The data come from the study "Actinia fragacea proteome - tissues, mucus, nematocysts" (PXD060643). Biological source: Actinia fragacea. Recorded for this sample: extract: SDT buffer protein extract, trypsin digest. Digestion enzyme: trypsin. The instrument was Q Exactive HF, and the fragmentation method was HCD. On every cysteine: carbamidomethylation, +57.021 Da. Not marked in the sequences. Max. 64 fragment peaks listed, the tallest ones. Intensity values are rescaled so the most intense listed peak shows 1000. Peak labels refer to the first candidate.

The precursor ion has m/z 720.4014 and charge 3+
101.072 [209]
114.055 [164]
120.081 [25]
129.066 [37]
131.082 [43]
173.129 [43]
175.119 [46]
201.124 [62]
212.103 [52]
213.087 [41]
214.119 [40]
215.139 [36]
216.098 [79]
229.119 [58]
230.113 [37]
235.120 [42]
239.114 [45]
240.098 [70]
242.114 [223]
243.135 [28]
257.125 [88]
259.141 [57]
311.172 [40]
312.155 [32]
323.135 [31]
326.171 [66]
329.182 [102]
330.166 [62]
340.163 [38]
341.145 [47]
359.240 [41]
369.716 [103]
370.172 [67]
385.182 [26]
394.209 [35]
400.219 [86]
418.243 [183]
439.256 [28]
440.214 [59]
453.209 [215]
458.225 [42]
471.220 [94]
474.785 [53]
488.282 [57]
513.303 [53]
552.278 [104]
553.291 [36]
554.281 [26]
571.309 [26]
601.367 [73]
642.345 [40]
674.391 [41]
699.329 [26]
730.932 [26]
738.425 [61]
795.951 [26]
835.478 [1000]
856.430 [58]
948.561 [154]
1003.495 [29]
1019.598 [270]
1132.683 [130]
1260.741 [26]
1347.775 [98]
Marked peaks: y1 (175.119); y3 (359.240); y4 (488.282); y5 (601.367); y6 (738.425); y6++ (369.716); y7 (835.478); y7++ (418.243); y8 (948.561); y8++ (474.785); y9 (1019.598); y10 (1132.683); y11 (1260.741); y12 (1347.775); y12++ (674.391); y13++ (730.932); b1 (114.055); b2 (242.114); b3 (370.172); b4 (471.220); b6 (699.329); b4-H2O (453.209); b5-H2O (552.278); a2 (214.119); internal TV-CO (173.129); internal TV (201.124); internal QT-H2O (212.103); internal EI-CO (215.139); internal SQ (216.098); internal VE (229.119); internal QT (230.113); internal PH (235.120); internal EI (243.135); internal QQ (257.125); internal QTV-H2O (311.172); internal TVE-H2O (312.155); internal QTV (329.182); internal TVE (330.166); internal SQLA (400.219); internal QTVE (458.225); imm Q (101.072)
Possible sequences: {"(+42.01)-AQQTVEISQLAIPHLEALR": "99%"}
Modifications: acetylation on the N-terminus | Theoretical neutral mass: 2158.1746 Da | Precursor error: +3.6 ppm | Backbone bonds with an ion: 16 of 18 | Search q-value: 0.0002 | Protein: Prefoldin subunit 5-like isoform X1 (LOC116289090, A0A6P8HGW3) | Protein positions: 2-20 | Measured neutral mass: 2158.182 Da | Order not shown by the fragments: V5-E6, A17-L18